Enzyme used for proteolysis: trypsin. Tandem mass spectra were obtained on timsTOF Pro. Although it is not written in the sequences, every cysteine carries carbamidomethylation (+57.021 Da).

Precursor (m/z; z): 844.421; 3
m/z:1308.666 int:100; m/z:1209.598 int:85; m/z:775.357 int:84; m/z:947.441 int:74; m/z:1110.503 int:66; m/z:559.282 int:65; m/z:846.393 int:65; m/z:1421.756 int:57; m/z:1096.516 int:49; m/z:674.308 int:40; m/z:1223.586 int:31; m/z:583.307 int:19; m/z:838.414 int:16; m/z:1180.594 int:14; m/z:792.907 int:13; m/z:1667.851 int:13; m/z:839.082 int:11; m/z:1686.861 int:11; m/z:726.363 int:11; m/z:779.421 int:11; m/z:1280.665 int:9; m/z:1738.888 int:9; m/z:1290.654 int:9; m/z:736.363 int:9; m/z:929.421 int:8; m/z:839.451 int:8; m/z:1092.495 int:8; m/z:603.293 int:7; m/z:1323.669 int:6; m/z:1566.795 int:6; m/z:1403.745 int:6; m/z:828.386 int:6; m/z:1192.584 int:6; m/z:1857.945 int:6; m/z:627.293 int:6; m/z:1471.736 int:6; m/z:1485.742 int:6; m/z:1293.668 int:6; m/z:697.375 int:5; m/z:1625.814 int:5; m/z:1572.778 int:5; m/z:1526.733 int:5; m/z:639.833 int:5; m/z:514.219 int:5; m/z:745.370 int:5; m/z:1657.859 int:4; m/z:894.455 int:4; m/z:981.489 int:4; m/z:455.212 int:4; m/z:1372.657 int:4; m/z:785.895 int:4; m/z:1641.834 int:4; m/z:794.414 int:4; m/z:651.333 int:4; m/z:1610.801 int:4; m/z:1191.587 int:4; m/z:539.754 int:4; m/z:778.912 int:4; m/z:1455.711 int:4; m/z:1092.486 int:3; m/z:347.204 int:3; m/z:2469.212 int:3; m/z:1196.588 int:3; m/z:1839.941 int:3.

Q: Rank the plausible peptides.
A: KPEDLPVDSDLVLYTATDPDTAR
How sure: confident

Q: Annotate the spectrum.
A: 347.204 (y3); 559.282 (y5); 674.308 (y6); 775.357 (y7); 846.393 (y8); 947.441 (y9); 1110.503 (y10); 1223.586 (y11); 583.307 (b5); 779.421 (b7); 894.455 (b8); 981.489 (b9); 1096.516 (b10); 1209.598 (b11); 1308.666 (b12); 1421.756 (b13); 792.907 (b14++); 1857.945 (b17); 828.386 (y8-H2O); 1092.495 (y10-H2O); 603.293 (y11-H2O++); 539.754 (b10-H2O++); 1191.587 (b11-H2O); 1290.654 (b12-H2O); 1403.745 (b13-H2O); 1566.795 (b14-H2O); 1667.851 (b15-H2O); 1738.888 (b16-H2O); 1839.941 (b17-H2O); 1280.665 (a12); 838.414 (prec-H2O+++); 455.212 (int PEDL); 627.293 (int PVDSDL); 651.333 (int PEDLPV)

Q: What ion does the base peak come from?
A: The ion b12 accounts for m/z 1308.666: the first 12 residues (KPEDLPVDSDLV), charge 1+.

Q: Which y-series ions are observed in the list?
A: y3, y5, y6, y7, y8, y9, y10 and y11.